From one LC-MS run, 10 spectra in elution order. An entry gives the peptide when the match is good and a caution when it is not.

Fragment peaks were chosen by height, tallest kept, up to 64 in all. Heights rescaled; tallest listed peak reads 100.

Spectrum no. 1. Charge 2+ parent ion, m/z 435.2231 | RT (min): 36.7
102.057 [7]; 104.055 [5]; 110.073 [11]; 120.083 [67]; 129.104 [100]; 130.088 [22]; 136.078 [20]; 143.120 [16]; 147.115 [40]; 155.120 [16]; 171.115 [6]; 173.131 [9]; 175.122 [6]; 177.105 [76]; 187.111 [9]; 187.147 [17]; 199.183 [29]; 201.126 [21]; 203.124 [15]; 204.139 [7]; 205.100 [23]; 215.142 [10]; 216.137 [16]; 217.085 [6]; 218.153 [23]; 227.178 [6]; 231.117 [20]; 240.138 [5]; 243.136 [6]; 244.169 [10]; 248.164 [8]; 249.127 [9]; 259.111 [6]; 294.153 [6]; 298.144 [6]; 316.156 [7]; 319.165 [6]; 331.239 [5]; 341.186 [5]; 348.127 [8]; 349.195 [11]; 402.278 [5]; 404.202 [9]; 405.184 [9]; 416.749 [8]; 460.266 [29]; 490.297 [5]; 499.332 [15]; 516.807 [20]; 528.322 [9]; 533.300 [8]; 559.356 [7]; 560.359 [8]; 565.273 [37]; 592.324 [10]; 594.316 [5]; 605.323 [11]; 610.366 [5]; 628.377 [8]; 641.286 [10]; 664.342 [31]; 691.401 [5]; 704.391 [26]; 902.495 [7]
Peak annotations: 147.115 = y(1) | 218.153 = y(2) | 349.195 = y(3) | 565.273 = y(5) | 664.342 = y(6) | 205.100 = b(2) | 129.104 = y(1)-H2O | 130.088 = y(1)-NH3 | 201.126 = y(2)-NH3 | 177.105 = a(2) | 298.144 = internal-VSE-H2O | 316.156 = internal-VSE | 348.127 = internal-SEM | 102.057 = imm. E | 104.055 = imm. M | 120.083 = imm. F
Candidates:
1) GFVSEMAK selected as M+1 (confident, 98%)
Share of listed intensity explained: 49%
Order not shown by the fragments: G1-F2, S4-E5

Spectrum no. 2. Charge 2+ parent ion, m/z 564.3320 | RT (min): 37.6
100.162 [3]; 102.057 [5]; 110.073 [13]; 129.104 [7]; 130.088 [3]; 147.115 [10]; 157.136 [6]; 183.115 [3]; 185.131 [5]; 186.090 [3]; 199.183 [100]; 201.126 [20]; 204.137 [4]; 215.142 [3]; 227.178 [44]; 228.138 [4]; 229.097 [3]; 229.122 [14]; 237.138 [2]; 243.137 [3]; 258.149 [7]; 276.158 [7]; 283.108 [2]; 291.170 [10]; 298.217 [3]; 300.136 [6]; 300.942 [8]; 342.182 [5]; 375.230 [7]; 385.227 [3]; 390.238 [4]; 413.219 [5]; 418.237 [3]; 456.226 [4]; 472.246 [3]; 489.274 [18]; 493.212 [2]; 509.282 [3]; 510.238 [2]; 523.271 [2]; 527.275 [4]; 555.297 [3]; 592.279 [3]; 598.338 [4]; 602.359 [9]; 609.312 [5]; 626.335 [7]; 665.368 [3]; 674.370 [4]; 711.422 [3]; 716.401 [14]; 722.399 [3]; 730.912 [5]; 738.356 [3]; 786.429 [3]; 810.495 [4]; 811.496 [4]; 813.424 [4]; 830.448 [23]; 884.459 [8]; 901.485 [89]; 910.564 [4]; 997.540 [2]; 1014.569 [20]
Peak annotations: 147.115 = y(1) | 276.158 = y(2) | 375.230 = y(3) | 489.274 = y(4) | 602.359 = y(5) | 716.401 = y(6) | 830.448 = y(7) | 901.485 = y(8) | 1014.569 = y(9) | 227.178 = b(2) | 298.217 = b(3) | 129.104 = y(1)-H2O | 130.088 = y(1)-NH3 | 258.149 = y(2)-H2O | 472.246 = y(4)-NH3 | 813.424 = y(7)-NH3 | 884.459 = y(8)-NH3 | 997.540 = y(9)-NH3 | 509.282 = b(5)-NH3 | 199.183 = a(2) | 157.136 = internal-LA-CO | 185.131 = internal-LA | 186.090 = internal-AN | 201.126 = internal-VE-CO | 228.138 = internal-NL | 229.097 = internal-NN | 229.122 = internal-VE | 300.136 = internal-ANN | 342.182 = internal-NNL | 413.219 = internal-LANN | 456.226 = internal-NNLN | 102.057 = imm. E
Candidates:
1) ILANNLNVEK (confident, 99%)
Precursor error: +13.1 ppm
Share of listed intensity explained: 78%
From protein: Arginine deiminase (arcA, A0AAW8RAT9)
Peptide ends: one end was not made by the enzyme
Order not shown by the fragments: none

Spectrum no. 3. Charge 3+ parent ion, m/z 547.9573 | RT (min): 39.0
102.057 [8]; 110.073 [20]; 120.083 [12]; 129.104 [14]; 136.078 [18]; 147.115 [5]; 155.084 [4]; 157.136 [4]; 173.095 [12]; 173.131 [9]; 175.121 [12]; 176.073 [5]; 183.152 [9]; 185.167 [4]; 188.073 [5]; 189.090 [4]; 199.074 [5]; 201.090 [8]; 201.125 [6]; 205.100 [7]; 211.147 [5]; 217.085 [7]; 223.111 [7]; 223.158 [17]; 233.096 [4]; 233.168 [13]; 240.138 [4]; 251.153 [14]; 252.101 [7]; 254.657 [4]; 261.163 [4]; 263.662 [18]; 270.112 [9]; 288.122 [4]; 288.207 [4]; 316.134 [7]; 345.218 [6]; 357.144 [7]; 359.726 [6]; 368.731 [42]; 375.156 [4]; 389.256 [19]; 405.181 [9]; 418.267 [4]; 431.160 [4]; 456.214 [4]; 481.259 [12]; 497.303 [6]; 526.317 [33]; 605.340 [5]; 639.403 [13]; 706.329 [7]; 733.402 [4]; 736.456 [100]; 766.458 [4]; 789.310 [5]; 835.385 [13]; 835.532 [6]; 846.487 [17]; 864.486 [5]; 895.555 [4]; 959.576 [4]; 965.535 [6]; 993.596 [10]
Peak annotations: 175.121 = y(1) | 288.207 = y(2) | 389.256 = y(3) | 526.317 = y(4) | 263.662 = y(4)++ | 639.403 = y(5) | 736.456 = y(6) | 368.731 = y(6)++ | 835.532 = y(7) | 418.267 = y(7)++ | 993.596 = y(9) | 497.303 = y(9)++ | 605.340 = y(11)++ | 481.259 = y(13)+++ | 201.090 = b(2) | 270.112 = b(3) | 254.657 = y(4)-H2O++ | 359.726 = y(6)-H2O++ | 252.101 = b(3)-H2O | 789.310 = b(8)-H2O | 173.095 = a(2) | 173.131 = internal-TV-CO | 183.152 = internal-PL-CO | 189.090 = internal-SE-CO | 199.074 = internal-ES[-18.0106] | 201.125 = internal-TV | 205.100 = internal-S[-18.0106]Y-CO | 211.147 = internal-PL | 217.085 = internal-SE | 223.158 = internal-LH-CO | 233.096 = internal-S[-18.0106]Y | 251.153 = internal-LH | 288.122 = internal-EGT | 375.156 = internal-SEGT | 102.057 = imm. E | 110.073 = imm. H | 136.078 = imm. Y
Candidates:
1) AES[-18.0106]YSEGTVPLHTLR (leaning, 80%)

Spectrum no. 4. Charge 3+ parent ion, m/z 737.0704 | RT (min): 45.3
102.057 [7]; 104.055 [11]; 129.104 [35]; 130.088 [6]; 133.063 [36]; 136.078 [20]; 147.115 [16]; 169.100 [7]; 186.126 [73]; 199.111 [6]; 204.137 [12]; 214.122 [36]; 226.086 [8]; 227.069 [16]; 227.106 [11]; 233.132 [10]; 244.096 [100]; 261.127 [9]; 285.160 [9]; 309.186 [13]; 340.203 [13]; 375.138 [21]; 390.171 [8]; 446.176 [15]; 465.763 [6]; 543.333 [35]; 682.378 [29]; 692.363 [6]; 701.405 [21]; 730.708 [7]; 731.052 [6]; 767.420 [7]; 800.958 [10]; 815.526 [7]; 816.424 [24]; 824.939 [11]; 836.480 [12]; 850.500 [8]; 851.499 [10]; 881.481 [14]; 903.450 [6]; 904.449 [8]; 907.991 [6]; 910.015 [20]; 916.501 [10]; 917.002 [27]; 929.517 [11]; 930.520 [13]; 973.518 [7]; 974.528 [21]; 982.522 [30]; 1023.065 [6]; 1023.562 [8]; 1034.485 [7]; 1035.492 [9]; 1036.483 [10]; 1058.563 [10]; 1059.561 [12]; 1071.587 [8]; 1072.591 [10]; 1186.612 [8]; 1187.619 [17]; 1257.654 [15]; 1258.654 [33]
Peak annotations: 147.115 = y(1) | 800.958 = y(14)++ | 836.480 = y(15)++ | 910.015 = y(16)++ | 974.528 = y(17)++ | 1023.065 = y(18)++ | 682.378 = y(18)+++ | 261.127 = b(2) | 390.171 = b(3) | 129.104 = y(1)-H2O | 130.088 = y(1)-NH3 | 233.132 = a(2) | 731.052 = parent-NH3+++ | 102.057 = imm. E | 136.078 = imm. Y | 1023.562 = y(18)++ 13C
Candidates:
1) YPEFATEEGQLKGIEQLKK selected as M+1 (fairly confident, 90%)
Share of listed intensity explained: 22%
Order not shown by the fragments: T6-K18

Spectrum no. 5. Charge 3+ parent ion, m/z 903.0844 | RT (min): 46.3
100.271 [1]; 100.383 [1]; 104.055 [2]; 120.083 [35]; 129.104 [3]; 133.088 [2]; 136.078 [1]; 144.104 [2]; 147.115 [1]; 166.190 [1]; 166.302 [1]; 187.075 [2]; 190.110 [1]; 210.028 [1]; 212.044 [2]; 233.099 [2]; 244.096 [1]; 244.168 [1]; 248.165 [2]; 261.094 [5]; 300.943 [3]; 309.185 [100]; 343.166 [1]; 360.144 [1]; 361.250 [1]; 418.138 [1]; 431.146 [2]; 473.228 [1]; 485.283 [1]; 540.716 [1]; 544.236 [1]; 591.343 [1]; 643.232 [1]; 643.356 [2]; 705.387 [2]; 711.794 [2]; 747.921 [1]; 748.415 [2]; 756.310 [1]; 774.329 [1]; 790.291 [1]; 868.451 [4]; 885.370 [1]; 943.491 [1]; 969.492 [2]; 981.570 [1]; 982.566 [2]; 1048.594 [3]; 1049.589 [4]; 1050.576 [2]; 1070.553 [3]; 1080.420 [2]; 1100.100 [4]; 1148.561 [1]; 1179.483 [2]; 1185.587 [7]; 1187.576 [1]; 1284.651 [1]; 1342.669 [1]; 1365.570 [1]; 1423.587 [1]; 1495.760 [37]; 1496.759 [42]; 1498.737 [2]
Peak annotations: 147.115 = y(1) | 248.165 = y(2) | 361.250 = y(3) | 591.343 = y(5) | 705.387 = y(6) | 868.451 = y(7) | 969.492 = y(8) | 1070.553 = y(9) | 1185.587 = y(10) | 1284.651 = y(11) | 261.094 = b(2) | 1080.420 = b(9) | 540.716 = b(9)++ | 1179.483 = b(10) | 1365.570 = b(12) | 711.794 = b(13)++ | 129.104 = y(1)-H2O | 233.099 = a(2) | 104.055 = imm. M | 136.078 = imm. Y
Candidates:
1) MELN[+0.9840]GHSYM[+15.9949]VGEGVDTTYNTELTK selected as M+1 (fairly confident, 90%)
Share of listed intensity explained: 14%
From protein: Actin-like protein N-terminal domain-containing protein (CKN69_04930, A0A2R8A3S3)
Order not shown by the fragments: M1-E2, L3-M9, G11-E12, T20-E21

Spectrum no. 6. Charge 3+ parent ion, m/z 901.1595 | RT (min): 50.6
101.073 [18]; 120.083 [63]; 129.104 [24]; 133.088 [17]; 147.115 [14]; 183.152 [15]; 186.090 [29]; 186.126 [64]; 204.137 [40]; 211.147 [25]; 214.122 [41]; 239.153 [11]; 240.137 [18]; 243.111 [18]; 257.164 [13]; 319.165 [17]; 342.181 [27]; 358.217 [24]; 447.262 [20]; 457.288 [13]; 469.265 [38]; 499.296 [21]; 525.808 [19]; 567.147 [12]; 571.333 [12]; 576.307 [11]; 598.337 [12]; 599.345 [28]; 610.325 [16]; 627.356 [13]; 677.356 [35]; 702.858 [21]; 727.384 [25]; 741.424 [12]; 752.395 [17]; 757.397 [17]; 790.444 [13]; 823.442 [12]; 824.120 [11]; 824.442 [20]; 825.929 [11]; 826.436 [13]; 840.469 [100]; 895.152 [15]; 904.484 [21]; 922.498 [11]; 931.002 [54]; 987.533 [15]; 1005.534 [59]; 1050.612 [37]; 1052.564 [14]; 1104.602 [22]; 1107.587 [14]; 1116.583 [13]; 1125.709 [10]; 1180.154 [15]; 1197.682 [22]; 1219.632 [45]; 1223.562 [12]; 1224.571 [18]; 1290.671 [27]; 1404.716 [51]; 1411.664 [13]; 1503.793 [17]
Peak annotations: 147.115 = y(1) | 204.137 = y(2) | 319.165 = y(3) | 447.262 = y(4) | 576.307 = y(5) | 677.356 = y(6) | 790.444 = y(7) | 904.484 = y(8) | 1005.534 = y(9) | 1104.602 = y(10) | 1219.632 = y(11) | 610.325 = y(11)++ | 1290.671 = y(12) | 1404.716 = y(13) | 702.858 = y(13)++ | 1503.793 = y(14) | 752.395 = y(14)++ | 825.929 = y(15)++ | 931.002 = y(17)++ | 1180.154 = y(21)++ | 214.122 = b(2) | 342.181 = b(3) | 598.337 = b(5) | 727.384 = b(6) | 840.469 = b(7) | 469.265 = b(8)++ | 1050.612 = b(9) | 525.808 = b(9)++ | 1197.682 = b(10) | 599.345 = b(10)++ | 741.424 = b(13)++ | 129.104 = y(1)-H2O | 1107.587 = y(20)-NH3++ | 823.442 = b(7)-NH3 | 186.126 = a(2) | 895.152 = parent-NH3+++ | 183.152 = internal-IP-CO | 186.090 = internal-NA | 211.147 = internal-IP | 257.164 = internal-QK | 358.217 = internal-PLF | 457.288 = internal-PLFV | 499.296 = internal-KQEI | 571.333 = internal-PLFVN | 101.073 = imm. Q | 120.083 = imm. F | 824.442 = b(7)-NH3 13C | 826.436 = y(15)++ 13C
Candidates:
1) NVQKQEIPLFVNADVTNITEKDGK selected as M+1 (confident, 99%)
Share of listed intensity explained: 85%
Order not shown by the fragments: N1-V2, K4-Q5

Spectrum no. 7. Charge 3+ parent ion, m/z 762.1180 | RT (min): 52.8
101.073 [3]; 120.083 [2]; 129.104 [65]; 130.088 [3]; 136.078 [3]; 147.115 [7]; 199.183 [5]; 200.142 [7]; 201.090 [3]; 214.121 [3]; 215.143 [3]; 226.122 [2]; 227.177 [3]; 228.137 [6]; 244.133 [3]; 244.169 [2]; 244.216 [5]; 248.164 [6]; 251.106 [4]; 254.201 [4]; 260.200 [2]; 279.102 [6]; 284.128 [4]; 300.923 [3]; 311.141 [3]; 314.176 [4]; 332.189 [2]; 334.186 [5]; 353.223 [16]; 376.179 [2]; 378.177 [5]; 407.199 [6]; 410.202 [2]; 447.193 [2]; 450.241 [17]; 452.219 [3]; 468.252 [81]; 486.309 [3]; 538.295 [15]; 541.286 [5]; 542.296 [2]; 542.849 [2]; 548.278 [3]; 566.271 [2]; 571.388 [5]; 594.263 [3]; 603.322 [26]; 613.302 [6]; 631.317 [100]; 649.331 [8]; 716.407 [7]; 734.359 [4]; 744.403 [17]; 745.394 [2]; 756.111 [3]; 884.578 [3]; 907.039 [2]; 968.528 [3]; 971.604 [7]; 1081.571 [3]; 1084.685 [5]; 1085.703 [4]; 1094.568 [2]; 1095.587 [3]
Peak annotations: 147.115 = y(1) | 248.164 = y(2) | 571.388 = y(5) | 971.604 = y(9) | 486.309 = y(9)++ | 1084.685 = y(10) | 542.849 = y(10)++ | 228.137 = b(2) | 542.296 = b(5) | 129.104 = y(1)-H2O | 130.088 = y(1)-NH3 | 1081.571 = b(10)-H2O | 541.286 = b(10)-H2O++ | 200.142 = a(2) | 101.073 = imm. Q
Candidates:
1) NLDKAVDELTVISGQKPLITK selected as M+2 (fairly confident, 90%)
Share of listed intensity explained: 23%
From protein: Large ribosomal subunit protein uL5 (rplE, A0A2R7ZU81)
Order not shown by the fragments: N1-L2, D3-A5, V6-V11, S13-K16, P17-I19

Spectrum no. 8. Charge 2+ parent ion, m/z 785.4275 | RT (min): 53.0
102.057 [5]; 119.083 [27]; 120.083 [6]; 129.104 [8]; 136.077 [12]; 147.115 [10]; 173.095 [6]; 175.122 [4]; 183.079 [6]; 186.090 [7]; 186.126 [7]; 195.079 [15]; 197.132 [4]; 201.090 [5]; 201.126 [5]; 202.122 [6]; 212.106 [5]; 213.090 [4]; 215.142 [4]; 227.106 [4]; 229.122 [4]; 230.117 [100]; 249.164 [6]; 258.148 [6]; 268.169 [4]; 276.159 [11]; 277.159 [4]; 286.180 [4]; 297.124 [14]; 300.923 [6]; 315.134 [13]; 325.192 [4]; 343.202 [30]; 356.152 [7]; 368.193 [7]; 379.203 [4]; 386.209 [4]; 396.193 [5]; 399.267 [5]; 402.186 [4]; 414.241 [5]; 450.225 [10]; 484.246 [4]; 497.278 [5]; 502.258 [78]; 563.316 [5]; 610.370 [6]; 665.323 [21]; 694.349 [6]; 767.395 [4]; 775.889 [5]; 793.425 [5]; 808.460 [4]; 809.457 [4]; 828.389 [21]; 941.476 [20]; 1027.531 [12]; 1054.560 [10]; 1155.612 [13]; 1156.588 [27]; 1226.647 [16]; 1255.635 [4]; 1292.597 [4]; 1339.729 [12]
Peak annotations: 147.115 = y(1) | 276.159 = y(2) | 502.258 = y(4) | 665.323 = y(5) | 828.389 = y(6) | 941.476 = y(7) | 1054.560 = y(8) | 1155.612 = y(9) | 1226.647 = y(10) | 1339.729 = y(11) | 230.117 = b(2) | 343.202 = b(3) | 414.241 = b(4) | 129.104 = y(1)-H2O | 258.148 = y(2)-H2O | 484.246 = y(4)-H2O | 212.106 = b(2)-H2O | 213.090 = b(2)-NH3 | 325.192 = b(3)-H2O | 497.278 = b(5)-H2O | 610.370 = b(6)-H2O | 202.122 = a(2) | 173.095 = internal-AT | 197.132 = internal-TL-H2O | 215.142 = internal-TL | 227.106 = internal-PE | 249.164 = internal-IY-CO | 268.169 = internal-LAT-H2O | 277.159 = internal-IY | 286.180 = internal-LAT | 356.152 = internal-PEE | 399.267 = internal-LATL | 102.057 = imm. E | 136.077 = imm. Y
Candidates:
1) TQLATLIYYPEEK selected as M+1 (confident, 99%)
Share of listed intensity explained: 66%
From protein: Fructose-1,6-bisphosphatase class 3 (fbp, A0A7Z8D449)
Order not shown by the fragments: T1-Q2, P10-E11

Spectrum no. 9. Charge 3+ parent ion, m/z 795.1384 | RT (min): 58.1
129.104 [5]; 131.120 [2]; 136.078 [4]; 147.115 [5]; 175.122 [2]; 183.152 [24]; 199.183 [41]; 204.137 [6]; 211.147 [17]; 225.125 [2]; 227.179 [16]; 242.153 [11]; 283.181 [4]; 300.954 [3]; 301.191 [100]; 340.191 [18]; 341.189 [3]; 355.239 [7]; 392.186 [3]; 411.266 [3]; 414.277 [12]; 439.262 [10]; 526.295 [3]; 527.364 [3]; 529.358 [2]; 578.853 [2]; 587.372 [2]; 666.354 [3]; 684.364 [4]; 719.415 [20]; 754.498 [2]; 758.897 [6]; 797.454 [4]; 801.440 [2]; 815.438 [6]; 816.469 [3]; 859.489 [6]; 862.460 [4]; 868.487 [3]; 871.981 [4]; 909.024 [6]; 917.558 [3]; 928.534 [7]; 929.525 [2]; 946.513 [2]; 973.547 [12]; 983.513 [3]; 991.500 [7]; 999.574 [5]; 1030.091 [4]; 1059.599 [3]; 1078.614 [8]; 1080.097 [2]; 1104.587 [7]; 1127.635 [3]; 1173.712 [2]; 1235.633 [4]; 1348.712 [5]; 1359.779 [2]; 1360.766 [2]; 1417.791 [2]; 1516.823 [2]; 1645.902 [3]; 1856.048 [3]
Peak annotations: 147.115 = y(1) | 204.137 = y(2) | 301.191 = y(3) | 414.277 = y(4) | 527.364 = y(5) | 754.498 = y(7) | 917.558 = y(8) | 1173.712 = y(10) | 1359.779 = y(12) | 859.489 = y(16)++ | 909.024 = y(17)++ | 973.547 = y(18)++ | 1030.091 = y(19)++ | 1078.614 = y(20)++ | 719.415 = y(20)+++ | 227.179 = b(2) | 871.981 = b(16)++ | 1856.048 = b(17) | 129.104 = y(1)-H2O | 283.181 = y(3)-H2O | 578.853 = y(10)-NH3++ | 199.183 = a(2) | 183.152 = internal-IP-CO | 211.147 = internal-IP | 340.191 = internal-PLE | 439.262 = internal-PLEV | 526.295 = internal-PLEVS | 136.078 = imm. Y
Candidates:
1) IIPLEVSSALADQKYNIIIPGK selected as M+1 (confident, 99%)
Share of listed intensity explained: 72%
Order not shown by the fragments: S7-L10, A11-D12, Q13-K14

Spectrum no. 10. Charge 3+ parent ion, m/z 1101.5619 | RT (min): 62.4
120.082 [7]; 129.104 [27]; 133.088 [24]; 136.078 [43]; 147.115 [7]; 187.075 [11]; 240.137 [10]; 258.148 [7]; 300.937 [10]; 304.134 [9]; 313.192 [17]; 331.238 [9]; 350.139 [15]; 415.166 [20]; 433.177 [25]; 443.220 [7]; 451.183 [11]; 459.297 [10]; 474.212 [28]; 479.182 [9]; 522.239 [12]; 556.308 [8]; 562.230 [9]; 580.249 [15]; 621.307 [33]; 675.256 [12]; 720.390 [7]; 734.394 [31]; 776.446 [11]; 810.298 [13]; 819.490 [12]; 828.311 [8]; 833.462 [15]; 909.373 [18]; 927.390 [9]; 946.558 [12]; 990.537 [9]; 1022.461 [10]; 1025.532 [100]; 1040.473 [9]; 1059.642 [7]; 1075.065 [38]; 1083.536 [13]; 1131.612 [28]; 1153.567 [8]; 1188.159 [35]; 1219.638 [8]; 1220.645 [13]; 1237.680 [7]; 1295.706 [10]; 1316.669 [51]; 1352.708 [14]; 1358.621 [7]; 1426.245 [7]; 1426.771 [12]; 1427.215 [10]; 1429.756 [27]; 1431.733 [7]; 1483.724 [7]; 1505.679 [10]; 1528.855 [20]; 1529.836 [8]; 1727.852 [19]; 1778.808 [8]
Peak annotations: 147.115 = y(1) | 331.238 = y(3) | 459.297 = y(4) | 776.446 = y(7) | 990.537 = y(9) | 1219.638 = y(11) | 1316.669 = y(12) | 1429.756 = y(13) | 833.462 = y(15)++ | 1025.532 = y(19)++ | 1075.065 = y(20)++ | 1131.612 = y(21)++ | 1188.159 = y(22)++ | 1237.680 = y(23)++ | 1352.708 = y(25)++ | 1426.245 = y(26)++ | 187.075 = b(2) | 350.139 = b(3) | 451.183 = b(4) | 828.311 = b(7) | 927.390 = b(8) | 1040.473 = b(9) | 1153.567 = b(10) | 129.104 = y(1)-H2O | 433.177 = b(4)-H2O | 580.249 = b(5)-H2O | 810.298 = b(7)-H2O | 909.373 = b(8)-H2O | 1022.461 = b(9)-H2O | 313.192 = internal-QLA | 443.220 = internal-DDVL | 479.182 = internal-TFDD | 522.239 = internal-PAESH | 621.307 = internal-PAESHV | 120.082 = imm. F | 136.078 = imm. Y | 1220.645 = y(11) 13C
Candidates:
1) EGYTFDDVLLVPAESHVLPNDVDMSVQLAK selected as M+1 (confident, 99%)
Share of listed intensity explained: 67%
From protein: Inosine-5'-monophosphate dehydrogenase (guaB, A0A2R8A4L3)
Order not shown by the fragments: E1-G2, P12-S15, H16-V17, N20-D21, V22-D23, M24-V26, L28-A29

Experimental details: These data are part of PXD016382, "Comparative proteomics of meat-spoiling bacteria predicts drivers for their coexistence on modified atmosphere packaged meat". Conditions of this sample: material: bacterial cells; medium: meat simulation medium; time: exponential growth phase. Peptides were produced with trypsin as the protease. Run on Q Exactive HF-X, fragmented with HCD.